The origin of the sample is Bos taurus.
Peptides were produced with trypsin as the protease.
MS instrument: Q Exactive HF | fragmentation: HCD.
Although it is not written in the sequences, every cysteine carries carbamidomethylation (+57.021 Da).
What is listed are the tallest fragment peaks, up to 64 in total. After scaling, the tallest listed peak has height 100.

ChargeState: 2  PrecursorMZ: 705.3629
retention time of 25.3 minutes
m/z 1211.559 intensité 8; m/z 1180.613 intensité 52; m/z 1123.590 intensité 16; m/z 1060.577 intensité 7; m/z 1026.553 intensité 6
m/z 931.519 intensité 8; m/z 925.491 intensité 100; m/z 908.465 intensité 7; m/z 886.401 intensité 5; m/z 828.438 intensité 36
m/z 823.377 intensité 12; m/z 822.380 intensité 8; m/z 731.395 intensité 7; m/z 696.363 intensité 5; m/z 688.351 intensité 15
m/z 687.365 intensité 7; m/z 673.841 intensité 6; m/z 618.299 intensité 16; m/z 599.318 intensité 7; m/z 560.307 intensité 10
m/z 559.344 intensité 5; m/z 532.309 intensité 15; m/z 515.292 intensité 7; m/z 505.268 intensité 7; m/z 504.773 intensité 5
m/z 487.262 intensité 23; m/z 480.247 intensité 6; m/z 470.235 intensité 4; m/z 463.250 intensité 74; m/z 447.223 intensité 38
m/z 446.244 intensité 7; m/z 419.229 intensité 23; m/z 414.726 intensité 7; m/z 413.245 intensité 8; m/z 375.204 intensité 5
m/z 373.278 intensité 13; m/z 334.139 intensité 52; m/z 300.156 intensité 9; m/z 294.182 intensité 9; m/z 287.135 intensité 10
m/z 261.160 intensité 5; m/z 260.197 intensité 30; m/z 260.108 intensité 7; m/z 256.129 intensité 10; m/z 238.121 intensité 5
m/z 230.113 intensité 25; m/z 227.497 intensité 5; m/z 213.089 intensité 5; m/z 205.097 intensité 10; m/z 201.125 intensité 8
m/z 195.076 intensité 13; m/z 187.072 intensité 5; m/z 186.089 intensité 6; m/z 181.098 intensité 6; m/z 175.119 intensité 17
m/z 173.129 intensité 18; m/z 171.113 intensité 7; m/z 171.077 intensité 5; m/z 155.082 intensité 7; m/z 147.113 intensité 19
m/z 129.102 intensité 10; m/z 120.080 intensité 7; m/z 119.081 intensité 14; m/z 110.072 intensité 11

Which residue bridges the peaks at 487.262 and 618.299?
gap=131.037; residue=methionine (M); residue mass=131.040

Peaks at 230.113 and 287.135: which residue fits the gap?
Gap: 57.022 | Match: glycine (G) | Residue mass: 57.021

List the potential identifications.
TQGPTPPIMPQSR
Chance of being right: 99%

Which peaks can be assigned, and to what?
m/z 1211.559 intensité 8 ?; m/z 1180.613 intensité 52 y11; m/z 1123.590 intensité 16 y10; m/z 1060.577 intensité 7 ?; m/z 1026.553 intensité 6 ?
m/z 931.519 intensité 8 ?; m/z 925.491 intensité 100 y8; m/z 908.465 intensité 7 y8-NH3; m/z 886.401 intensité 5 ?; m/z 828.438 intensité 36 y7
m/z 823.377 intensité 12 ?; m/z 822.380 intensité 8 ?; m/z 731.395 intensité 7 ?; m/z 696.363 intensité 5 prec-H2O^2+; m/z 688.351 intensité 15 ?
m/z 687.365 intensité 7 ?; m/z 673.841 intensité 6 ?; m/z 618.299 intensité 16 y5; m/z 599.318 intensité 7 ?; m/z 560.307 intensité 10 ?
m/z 559.344 intensité 5 ?; m/z 532.309 intensité 15 ?; m/z 515.292 intensité 7 ?; m/z 505.268 intensité 7 ?; m/z 504.773 intensité 5 y9-H2O^2+
m/z 487.262 intensité 23 y4; m/z 480.247 intensité 6 ?; m/z 470.235 intensité 4 y4-NH3; m/z 463.250 intensité 74 y8^2+; m/z 447.223 intensité 38 ?
m/z 446.244 intensité 7 ?; m/z 419.229 intensité 23 ?; m/z 414.726 intensité 7 y7^2+; m/z 413.245 intensité 8 ?; m/z 375.204 intensité 5 ?
m/z 373.278 intensité 13 ?; m/z 334.139 intensité 52 ?; m/z 300.156 intensité 9 ?; m/z 294.182 intensité 9 ?; m/z 287.135 intensité 10 b3
m/z 261.160 intensité 5 ?; m/z 260.197 intensité 30 ?; m/z 260.108 intensité 7 ?; m/z 256.129 intensité 10 internal GPT; m/z 238.121 intensité 5 ?
m/z 230.113 intensité 25 b2; m/z 227.497 intensité 5 ?; m/z 213.089 intensité 5 b2-NH3; m/z 205.097 intensité 10 ?; m/z 201.125 intensité 8 ?
m/z 195.076 intensité 13 ?; m/z 187.072 intensité 5 ?; m/z 186.089 intensité 6 internal QG; m/z 181.098 intensité 6 ?; m/z 175.119 intensité 17 y1
m/z 173.129 intensité 18 ?; m/z 171.113 intensité 7 ?; m/z 171.077 intensité 5 ?; m/z 155.082 intensité 7 internal GP; m/z 147.113 intensité 19 ?
m/z 129.102 intensité 10 ?; m/z 120.080 intensité 7 ?; m/z 119.081 intensité 14 ?; m/z 110.072 intensité 11 ?

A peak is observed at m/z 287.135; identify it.
The signal at m/z 287.135 corresponds to b3, namely the first 3 residues (TQG), charge 1+.

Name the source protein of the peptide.
Spectrin beta chain (SPTBN2, A0AAA9TLS4), residues 2209 to 2221.